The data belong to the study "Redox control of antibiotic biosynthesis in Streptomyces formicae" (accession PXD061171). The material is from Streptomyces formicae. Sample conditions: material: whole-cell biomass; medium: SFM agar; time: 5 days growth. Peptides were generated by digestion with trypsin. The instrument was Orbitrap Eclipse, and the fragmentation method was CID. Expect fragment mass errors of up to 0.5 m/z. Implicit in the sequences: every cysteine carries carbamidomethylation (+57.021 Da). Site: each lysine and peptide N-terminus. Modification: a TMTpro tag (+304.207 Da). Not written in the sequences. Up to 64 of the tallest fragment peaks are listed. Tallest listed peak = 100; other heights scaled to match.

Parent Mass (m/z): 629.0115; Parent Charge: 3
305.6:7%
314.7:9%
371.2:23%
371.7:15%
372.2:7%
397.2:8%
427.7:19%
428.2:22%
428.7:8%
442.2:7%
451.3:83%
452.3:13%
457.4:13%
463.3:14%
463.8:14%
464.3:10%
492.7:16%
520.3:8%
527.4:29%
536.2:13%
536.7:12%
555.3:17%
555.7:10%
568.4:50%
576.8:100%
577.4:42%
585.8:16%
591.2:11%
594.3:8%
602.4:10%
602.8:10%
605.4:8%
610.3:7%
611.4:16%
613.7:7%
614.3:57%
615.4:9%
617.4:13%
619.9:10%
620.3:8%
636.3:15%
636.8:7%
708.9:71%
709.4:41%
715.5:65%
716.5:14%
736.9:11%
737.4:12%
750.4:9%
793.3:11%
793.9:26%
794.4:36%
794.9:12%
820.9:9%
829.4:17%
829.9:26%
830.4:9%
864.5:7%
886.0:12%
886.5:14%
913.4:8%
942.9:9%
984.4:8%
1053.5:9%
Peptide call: DGTTAYASVTYK
Confidence: firm
Alternative assignments: n/a
Elemental formula: C72[13C]14H135N15[15N]4O27; Calculated mass: 1884.0126 Da; Mass error: +0.0 ppm; Backbone bonds with an ion: 7 of 11; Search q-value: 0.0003; Protein's organism: Streptomyces formicae; Measured neutral mass: 1884.013 Da; Order not fixed by the main ion series: D1-A5
Annotated peaks:
305.6:7% (unknown)
314.7:9% (unknown)
371.2:23% (unknown)
371.7:15% (unknown)
372.2:7% (unknown)
397.2:8% (unknown)
427.7:19% (unknown)
428.2:22% (unknown)
428.7:8% (unknown)
442.2:7% (unknown)
451.3:83% (y1)
452.3:13% (y1 iso1)
457.4:13% (b6^2)
463.3:14% (unknown)
463.8:14% (unknown)
464.3:10% (unknown)
492.7:16% (b7^2)
520.3:8% (unknown)
527.4:29% (b8-H2O^2)
536.2:13% (b8^2)
536.7:12% (unknown)
555.3:17% (unknown)
555.7:10% (unknown)
568.4:50% (y7^2)
576.8:100% (b9-H2O^2)
577.4:42% (unknown)
585.8:16% (b9^2)
591.2:11% (unknown)
594.3:8% (unknown)
602.4:10% (unknown)
602.8:10% (unknown)
605.4:8% (unknown)
610.3:7% (unknown)
611.4:16% (unknown)
613.7:7% (unknown)
614.3:57% (y2)
615.4:9% (y2 iso1)
617.4:13% (unknown)
619.9:10% (unknown)
620.3:8% (unknown)
636.3:15% (b10^2)
636.8:7% (unknown)
708.9:71% (b11-H2O^2)
709.4:41% (unknown)
715.5:65% (y3)
716.5:14% (y3 iso1)
736.9:11% (unknown)
737.4:12% (unknown)
750.4:9% (b5)
793.3:11% (unknown)
793.9:26% (unknown)
794.4:36% (unknown)
794.9:12% (unknown)
820.9:9% (unknown)
829.4:17% (unknown)
829.9:26% (unknown)
830.4:9% (unknown)
864.5:7% (unknown)
886.0:12% (unknown)
886.5:14% (unknown)
913.4:8% (b6)
942.9:9% (unknown)
984.4:8% (b7)
1053.5:9% (unknown)